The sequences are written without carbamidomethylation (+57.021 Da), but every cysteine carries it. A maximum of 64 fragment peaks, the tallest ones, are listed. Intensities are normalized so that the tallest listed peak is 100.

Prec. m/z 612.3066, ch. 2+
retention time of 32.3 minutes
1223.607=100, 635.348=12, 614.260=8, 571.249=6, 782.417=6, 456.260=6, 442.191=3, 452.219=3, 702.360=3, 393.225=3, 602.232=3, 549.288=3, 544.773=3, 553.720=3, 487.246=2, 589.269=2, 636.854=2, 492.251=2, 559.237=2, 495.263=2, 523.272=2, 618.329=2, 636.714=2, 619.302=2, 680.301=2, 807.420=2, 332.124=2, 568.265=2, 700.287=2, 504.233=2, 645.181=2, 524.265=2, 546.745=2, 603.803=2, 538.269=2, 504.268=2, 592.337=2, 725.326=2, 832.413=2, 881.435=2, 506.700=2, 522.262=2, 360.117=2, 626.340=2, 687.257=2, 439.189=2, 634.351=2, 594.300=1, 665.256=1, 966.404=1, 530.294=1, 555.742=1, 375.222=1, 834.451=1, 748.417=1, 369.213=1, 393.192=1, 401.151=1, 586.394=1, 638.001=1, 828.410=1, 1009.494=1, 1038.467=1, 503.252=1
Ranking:
1. [Gln->pyro-Glu]-QSDKFLEAFR: probable, 90%
PTMs: cyclisation to pyroglutamate on the N-terminus
Monoisotopic mass: 1222.5982 Da
Precursor mass error: +0.3 ppm
Bonds covered: 4 of 9
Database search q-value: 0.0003
Source protein: TonB accessory protein exbB (exbB, A0A0H3CAE9)
Location: 121-130
Species: Caulobacter vibrioides
Residues the ladder does not order: Q1-K4, A8-R10
Annotated peaks:
1223.607=100 [parent], 635.348=12 [y5], 614.260=8 [unassigned], 571.249=6 [b5-18], 782.417=6 [y6], 456.260=6 [unassigned], 442.191=3 [b4], 452.219=3 [unassigned], 702.360=3 [unassigned], 393.225=3 [y3], 602.232=3 [unassigned], 549.288=3 [unassigned], 544.773=3 [unassigned], 553.720=3 [unassigned], 487.246=2 [unassigned], 589.269=2 [b5], 636.854=2 [unassigned], 492.251=2 [unassigned], 559.237=2 [unassigned], 495.263=2 [unassigned], 523.272=2 [unassigned], 618.329=2 [y5-17], 636.714=2 [unassigned], 619.302=2 [unassigned], 680.301=2 [unassigned], 807.420=2 [unassigned], 332.124=2 [unassigned], 568.265=2 [unassigned], 700.287=2 [unassigned], 504.233=2 [unassigned], 645.181=2 [unassigned], 524.265=2 [unassigned], 546.745=2 [unassigned], 603.803=2 [parent-17^2], 538.269=2 [unassigned], 504.268=2 [y8-18^2], 592.337=2 [unassigned], 725.326=2 [unassigned], 832.413=2 [unassigned], 881.435=2 [unassigned], 506.700=2 [unassigned], 522.262=2 [y4], 360.117=2 [unassigned], 626.340=2 [unassigned], 687.257=2 [unassigned], 439.189=2 [unassigned], 634.351=2 [unassigned], 594.300=1 [unassigned], 665.256=1 [unassigned], 966.404=1 [unassigned], 530.294=1 [unassigned], 555.742=1 [unassigned], 375.222=1 [unassigned], 834.451=1 [unassigned], 748.417=1 [unassigned], 369.213=1 [unassigned], 393.192=1 [unassigned], 401.151=1 [unassigned], 586.394=1 [unassigned], 638.001=1 [unassigned], 828.410=1 [unassigned], 1009.494=1 [unassigned], 1038.467=1 [unassigned], 503.252=1 [unassigned]

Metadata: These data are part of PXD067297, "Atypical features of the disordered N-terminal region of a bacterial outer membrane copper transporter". The biological source of the sample is Caulobacter vibrioides NA1000. The sample: strain: NA1000; medium: PYE. Protease used: trypsin. The instrument was timsTOF Pro.